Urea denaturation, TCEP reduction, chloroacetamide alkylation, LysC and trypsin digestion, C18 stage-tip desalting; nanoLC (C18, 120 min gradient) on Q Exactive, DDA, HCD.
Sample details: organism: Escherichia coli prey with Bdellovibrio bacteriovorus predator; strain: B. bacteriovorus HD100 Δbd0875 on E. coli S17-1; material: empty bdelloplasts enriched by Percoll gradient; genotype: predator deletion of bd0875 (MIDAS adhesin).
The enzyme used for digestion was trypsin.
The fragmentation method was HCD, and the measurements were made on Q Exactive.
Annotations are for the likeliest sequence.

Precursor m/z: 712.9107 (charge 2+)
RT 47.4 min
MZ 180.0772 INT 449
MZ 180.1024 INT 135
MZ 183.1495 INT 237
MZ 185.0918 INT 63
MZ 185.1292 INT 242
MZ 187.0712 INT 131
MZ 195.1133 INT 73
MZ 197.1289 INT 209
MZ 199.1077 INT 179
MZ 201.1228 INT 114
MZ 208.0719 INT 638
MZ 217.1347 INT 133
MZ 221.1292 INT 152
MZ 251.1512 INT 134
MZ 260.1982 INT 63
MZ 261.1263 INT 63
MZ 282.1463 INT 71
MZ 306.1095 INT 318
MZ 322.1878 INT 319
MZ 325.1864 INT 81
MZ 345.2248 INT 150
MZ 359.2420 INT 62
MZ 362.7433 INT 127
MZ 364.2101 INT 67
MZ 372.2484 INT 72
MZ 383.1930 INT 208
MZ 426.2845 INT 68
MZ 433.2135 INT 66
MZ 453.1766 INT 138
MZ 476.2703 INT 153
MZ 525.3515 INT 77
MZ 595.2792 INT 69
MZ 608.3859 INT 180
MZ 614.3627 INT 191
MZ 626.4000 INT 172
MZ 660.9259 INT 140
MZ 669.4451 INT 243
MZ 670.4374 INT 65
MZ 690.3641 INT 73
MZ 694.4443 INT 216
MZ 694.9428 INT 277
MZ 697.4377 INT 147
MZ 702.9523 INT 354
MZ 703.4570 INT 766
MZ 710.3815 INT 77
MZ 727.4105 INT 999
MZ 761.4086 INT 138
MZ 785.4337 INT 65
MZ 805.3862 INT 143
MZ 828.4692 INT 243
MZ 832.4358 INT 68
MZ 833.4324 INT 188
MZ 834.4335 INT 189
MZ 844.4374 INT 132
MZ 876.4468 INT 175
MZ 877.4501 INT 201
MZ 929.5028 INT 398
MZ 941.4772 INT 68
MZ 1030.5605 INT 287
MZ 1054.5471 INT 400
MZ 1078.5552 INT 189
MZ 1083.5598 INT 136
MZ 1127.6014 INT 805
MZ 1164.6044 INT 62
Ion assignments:
mz,ion
345.2248,y3
727.4105,y7
364.2101,y7^2+
828.4692,y8
929.5028,y9
1030.5605,y10
1127.6014,y11
185.1292,b2
710.3815,y7-NH3
383.1930,internal PGVE
Top hit: ALIPTTTPGVEIGR (prob. 99%)
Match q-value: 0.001 | Termini: one end was not made by the enzyme | Residues the ladder does not order: A1-L2, P8-E11, I12-R14